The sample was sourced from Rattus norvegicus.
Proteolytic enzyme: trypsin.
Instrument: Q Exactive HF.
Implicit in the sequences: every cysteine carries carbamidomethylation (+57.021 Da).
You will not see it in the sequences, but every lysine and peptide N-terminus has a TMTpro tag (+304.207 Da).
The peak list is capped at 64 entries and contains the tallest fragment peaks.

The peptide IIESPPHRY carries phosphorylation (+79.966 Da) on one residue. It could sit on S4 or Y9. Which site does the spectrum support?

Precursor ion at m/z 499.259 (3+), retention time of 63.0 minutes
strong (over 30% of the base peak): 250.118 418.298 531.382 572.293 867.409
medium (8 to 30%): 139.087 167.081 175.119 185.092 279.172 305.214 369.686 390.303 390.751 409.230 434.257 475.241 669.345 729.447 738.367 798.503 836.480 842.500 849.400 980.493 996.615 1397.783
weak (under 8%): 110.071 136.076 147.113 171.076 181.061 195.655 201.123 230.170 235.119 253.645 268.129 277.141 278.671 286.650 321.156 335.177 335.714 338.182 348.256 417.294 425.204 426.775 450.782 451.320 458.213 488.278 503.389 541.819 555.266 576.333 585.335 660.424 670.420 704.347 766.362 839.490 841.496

It sits on S4: IIES(+79.97)PPHRY. When tested against y3 at 475.241, y4 at 572.293 and y5 at 669.345, the placement at S4 holds and the placement at Y9 does not.

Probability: 99%
Ion assignments: y4 at 572.293; b1 at 418.298; b2 at 531.382; y7-H3PO4 at 867.409; tag ion at 305.214; a1 at 390.303; y3 at 475.241; y8-H3PO4 at 980.493; b4-H3PO4 at 729.447; y5 at 669.345; y6-H3PO4^2+ at 369.686; y6-H3PO4 at 738.367; imm Y at 136.076; y4^2+ at 286.650; y2 at 338.182; y5^2+ at 335.177; PH internal at 235.119; imm H at 110.071; a2 at 503.389; y4-NH3 at 555.266; y2-NH3 at 321.156; y3-NH3 at 458.213; b3 at 660.424